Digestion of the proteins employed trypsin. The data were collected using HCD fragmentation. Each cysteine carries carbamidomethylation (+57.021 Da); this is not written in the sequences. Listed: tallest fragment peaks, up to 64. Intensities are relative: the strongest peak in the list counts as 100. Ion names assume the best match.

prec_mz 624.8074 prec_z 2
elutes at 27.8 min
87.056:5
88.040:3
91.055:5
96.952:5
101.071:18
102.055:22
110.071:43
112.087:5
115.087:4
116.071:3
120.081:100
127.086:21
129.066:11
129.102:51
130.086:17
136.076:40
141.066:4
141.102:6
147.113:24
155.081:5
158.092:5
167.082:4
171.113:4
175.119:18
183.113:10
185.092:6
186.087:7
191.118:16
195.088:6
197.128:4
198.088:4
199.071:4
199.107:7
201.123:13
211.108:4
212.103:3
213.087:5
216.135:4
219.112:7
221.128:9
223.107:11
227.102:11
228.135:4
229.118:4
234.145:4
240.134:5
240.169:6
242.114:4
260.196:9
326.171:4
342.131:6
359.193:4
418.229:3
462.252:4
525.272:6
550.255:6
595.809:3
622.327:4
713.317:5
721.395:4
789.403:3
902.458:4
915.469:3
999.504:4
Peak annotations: 88.040 is immonium D, 101.071 is immonium Q, 102.055 is immonium E, 120.081 is immonium F, 129.102 is y1-H2O, 130.086 is y1-NH3, 147.113 is y1, 191.118 is a2, 219.112 is b2, 260.196 is y2, 326.171 is internal-PEV, 342.131 is internal-DPE, 462.252 is y4, 915.469 is y8
Possible sequences:
1. FADPEVQSDLK [98%]
Monoisotopic mass: 1247.6034 Da; Bonds covered: 5 of 10; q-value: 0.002; Measured neutral mass: 1247.600 Da